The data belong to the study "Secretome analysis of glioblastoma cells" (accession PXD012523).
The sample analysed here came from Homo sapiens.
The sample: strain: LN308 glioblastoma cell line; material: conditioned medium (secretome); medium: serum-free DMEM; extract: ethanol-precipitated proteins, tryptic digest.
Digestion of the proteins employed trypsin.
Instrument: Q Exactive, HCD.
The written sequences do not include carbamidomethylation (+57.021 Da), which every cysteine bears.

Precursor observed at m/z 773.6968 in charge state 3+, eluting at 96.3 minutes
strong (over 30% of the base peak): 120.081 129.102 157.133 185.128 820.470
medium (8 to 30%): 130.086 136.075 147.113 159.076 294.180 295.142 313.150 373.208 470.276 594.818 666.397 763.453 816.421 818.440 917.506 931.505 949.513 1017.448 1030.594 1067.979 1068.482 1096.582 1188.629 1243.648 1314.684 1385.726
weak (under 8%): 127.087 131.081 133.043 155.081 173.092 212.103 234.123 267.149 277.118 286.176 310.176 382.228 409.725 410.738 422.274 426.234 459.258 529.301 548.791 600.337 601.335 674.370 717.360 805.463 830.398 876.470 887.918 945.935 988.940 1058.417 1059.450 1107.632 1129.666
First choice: LATGSDDNCAAFFEGPPFKFK
ID confidence: secure
Explained intensity: 73%
Bonds covered: 16 of 20
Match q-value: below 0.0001
Organism: Homo sapiens
Observed mass: 2318.069 Da
Order taken from the database: L1-A2, S5-D6, N8-C9, P17-F18
Peaks accounted for:
120.081: immonium F
157.133: a2
185.128: b2
820.470: y7
129.102: y1-H2O
1096.582: y9
949.513: y8
763.453: y6
1243.648: y10
147.113: y1
1314.684: y11
294.180: y2
1068.482: y19++ isotope
1017.448: y18++
666.397: y5
295.142: internal FF
470.276: internal PPFK
159.076: internal TG
130.086: y1-NH3
1385.726: y12
1067.979: y19++
931.505: y8-H2O
173.092: internal AT
277.118: internal FE
286.176: b3
267.149: internal FF-CO
548.791: y9++
155.081: internal GP
1058.417: b11-H2O
988.940: y17++
382.228: y6++
131.081: internal TG-CO
422.274: y3
127.087: internal GP-CO
410.738: y7++
830.398: y14++
887.918: y15++
133.043: immonium C(cam)